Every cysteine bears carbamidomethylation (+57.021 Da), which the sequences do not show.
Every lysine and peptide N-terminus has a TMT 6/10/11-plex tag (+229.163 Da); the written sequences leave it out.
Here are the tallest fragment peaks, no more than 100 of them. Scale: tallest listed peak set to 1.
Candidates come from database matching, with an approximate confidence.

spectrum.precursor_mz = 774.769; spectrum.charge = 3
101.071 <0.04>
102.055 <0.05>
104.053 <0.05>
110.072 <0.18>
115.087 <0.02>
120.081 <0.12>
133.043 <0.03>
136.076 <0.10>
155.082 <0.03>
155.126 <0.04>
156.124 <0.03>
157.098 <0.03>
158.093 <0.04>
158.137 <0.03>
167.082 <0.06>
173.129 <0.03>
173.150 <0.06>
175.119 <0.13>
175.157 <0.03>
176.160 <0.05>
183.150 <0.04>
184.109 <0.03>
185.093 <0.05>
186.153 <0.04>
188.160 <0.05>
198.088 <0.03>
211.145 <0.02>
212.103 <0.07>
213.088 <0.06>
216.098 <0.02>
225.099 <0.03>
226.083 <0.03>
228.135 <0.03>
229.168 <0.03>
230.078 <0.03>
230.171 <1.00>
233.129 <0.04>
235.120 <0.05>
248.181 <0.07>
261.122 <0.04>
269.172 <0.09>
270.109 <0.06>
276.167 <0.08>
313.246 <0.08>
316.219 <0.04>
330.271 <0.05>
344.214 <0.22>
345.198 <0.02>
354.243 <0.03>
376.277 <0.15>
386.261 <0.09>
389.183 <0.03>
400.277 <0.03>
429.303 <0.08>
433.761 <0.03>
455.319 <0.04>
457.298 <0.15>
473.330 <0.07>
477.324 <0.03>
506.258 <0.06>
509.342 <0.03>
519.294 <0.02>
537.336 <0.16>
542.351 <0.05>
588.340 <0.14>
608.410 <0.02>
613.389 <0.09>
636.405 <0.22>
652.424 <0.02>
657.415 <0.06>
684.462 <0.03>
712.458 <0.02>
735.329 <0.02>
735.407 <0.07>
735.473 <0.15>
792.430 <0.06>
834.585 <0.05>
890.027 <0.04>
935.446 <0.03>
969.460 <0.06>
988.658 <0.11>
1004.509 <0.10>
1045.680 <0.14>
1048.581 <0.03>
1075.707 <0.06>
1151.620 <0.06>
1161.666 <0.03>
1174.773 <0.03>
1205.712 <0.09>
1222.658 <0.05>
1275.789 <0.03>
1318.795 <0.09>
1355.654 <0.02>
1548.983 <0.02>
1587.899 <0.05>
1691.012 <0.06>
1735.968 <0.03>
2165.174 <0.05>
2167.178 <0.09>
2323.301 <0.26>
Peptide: NIMFGPDICGPGTKK
Est. probability: 99%
Next best: none
Mods: only the fixed ones
Chemical formula: C95[13C]12H175N22[15N]3O27S2
Intensity explained: 42%
Bonds covered: 11 of 14
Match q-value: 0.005
Protein: Calreticulin (CALR, P27797)
Location: 129-143
Taxon: Homo sapiens
Observed mass: 2321.285 Da
Fragment annotation: 104.05 = Imm-M | 120.08 = Imm-F | 133.04 = Imm-C(cam) | 212.10 = int. GPG | 230.17 = tag ion | 270.11 = int. GPD | 316.22 = a1 | 344.21 = b1 | 376.28 = y1 | 429.30 = a2 | 457.30 = b2 | 588.34 = b3 | 613.39 = int. PGTK | 735.41 = b4 | 792.43 = b5 | 834.59 = y3 | 988.66 = y5 | 1004.51 = b7 | 1045.68 = y6 | 1205.71 = y7 | 1318.80 = y8 | 1587.90 = y11

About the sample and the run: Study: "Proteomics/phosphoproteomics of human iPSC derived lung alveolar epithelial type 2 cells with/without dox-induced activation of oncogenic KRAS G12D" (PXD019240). The origin of the sample is Homo sapiens. Experimental condition: strain: iPSC line with NKX2-1 GFP and SFTPC tdTomato reporters; material: iPSC-derived alveolar epithelial type 2 cells; genotype: doxycycline-inducible KRAS G12D in AAVS1; extract: whole proteome; tmt mix: doxycycline vs vehicle. Peptides were generated by digestion with trypsin. Measurements were performed with Q Exactive HF-X as the instrument. The software merged each recognised isotope cluster into one peak at charge 1.